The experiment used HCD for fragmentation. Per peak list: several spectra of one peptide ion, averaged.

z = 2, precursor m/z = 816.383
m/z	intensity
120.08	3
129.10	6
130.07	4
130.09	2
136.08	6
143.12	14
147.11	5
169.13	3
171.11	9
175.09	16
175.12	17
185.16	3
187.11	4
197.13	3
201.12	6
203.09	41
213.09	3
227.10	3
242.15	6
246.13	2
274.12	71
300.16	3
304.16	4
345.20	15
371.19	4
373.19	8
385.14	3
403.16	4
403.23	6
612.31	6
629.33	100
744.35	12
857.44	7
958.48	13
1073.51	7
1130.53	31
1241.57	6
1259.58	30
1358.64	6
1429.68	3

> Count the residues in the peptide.
Residue count: 15.

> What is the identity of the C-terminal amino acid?
Arginine, symbol R.

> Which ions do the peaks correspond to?
ion	m/z
y1+ +R	175.12
y2+ +E	304.16
y3+ +V	403.23
y5+ +PE	629.33
y6+ +D	744.35
y7+ +L	857.44
y8+ +T	958.48
y9+ +D	1073.51
y10+ +G	1130.53
y11+ +E	1259.58
y12+ +V	1358.64
y13+ +A	1429.68
b2+ +MA	203.09
b3+ +A	274.12
b4+ +V	373.19
y5-NH3+	612.31
y11-H2O+	1241.57
a2+	175.09
a3+	246.13
a4+	345.20
int AV-CO	143.12
int AV	171.11
int DP	213.09
int PE	227.10
int AAV	242.15
int AVE	300.16
int AAVE	371.19

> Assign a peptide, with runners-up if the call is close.
1. MAAVEGDTLDPEVER	0.99

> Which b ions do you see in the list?
b2, b3 and b4.

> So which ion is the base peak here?
The peak at m/z 629.33 belongs to y5+, i.e. the last 5 residues (PEVER), charge 1+.

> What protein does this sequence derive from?
L-fucose mutarotase (fucU, P0AEN8), residues 73 to 87.